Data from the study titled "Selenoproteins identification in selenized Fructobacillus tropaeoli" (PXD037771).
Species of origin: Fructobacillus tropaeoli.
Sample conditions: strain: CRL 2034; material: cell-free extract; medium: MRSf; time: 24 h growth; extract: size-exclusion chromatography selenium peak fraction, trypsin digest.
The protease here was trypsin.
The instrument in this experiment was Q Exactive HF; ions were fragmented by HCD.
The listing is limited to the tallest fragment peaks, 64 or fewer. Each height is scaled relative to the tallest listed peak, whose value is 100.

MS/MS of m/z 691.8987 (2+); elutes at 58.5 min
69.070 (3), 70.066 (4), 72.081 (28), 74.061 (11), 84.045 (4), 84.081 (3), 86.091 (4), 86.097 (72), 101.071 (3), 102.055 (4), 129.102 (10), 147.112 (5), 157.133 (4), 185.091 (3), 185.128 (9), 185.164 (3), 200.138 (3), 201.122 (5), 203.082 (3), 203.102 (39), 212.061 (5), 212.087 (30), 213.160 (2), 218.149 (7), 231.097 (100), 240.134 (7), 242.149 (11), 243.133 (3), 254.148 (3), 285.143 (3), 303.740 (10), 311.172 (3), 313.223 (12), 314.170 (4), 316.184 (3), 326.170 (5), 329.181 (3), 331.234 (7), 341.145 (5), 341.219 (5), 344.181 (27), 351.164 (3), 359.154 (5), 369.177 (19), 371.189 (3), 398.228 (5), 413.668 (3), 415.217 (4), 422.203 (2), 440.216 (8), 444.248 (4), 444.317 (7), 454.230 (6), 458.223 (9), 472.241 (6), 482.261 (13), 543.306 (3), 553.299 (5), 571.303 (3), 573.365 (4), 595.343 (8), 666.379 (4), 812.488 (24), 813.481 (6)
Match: TEIAGVPAAEILAK
ID confidence: very strong, 99%
Other contenders: none
Modified residues: none; Mass error: +0.8 ppm; Bond coverage: 10 of 13; Protein: Glycine--tRNA ligase beta subunit (glyS, A0ABM9MSU6); Position in protein: 114-127; Protein's organism: Fructobacillus tropaeoli; Order taken from the database: T1-E2, P7-A9
Fragment ions:
147.112 y1
218.149 y2
331.234 y3
444.317 y4
573.365 y5
812.488 y8
231.097 b2
344.181 b3
415.217 b4
472.241 b5
571.303 b6
129.102 y1-H2O
200.138 y2-H2O
201.122 y2-NH3
313.223 y3-H2O
398.228 y8-NH3++
326.170 b3-H2O
454.230 b5-H2O
553.299 b6-H2O
74.061 a1
203.102 a2
316.184 a3
444.248 a5
157.133 internal IA-CO
185.128 internal IA
240.134 internal PAA
242.149 internal IAG
243.133 internal EI
254.148 internal GVP
314.170 internal EIA
341.219 internal IAGV
369.177 internal PAAE
371.189 internal EIAG
482.261 internal PAAEI
595.343 internal PAAEIL
70.066 P immonium
72.081 V immonium
84.045 E-H2O immonium
84.081 K-NH3 immonium
86.097 L/I immonium
102.055 E immonium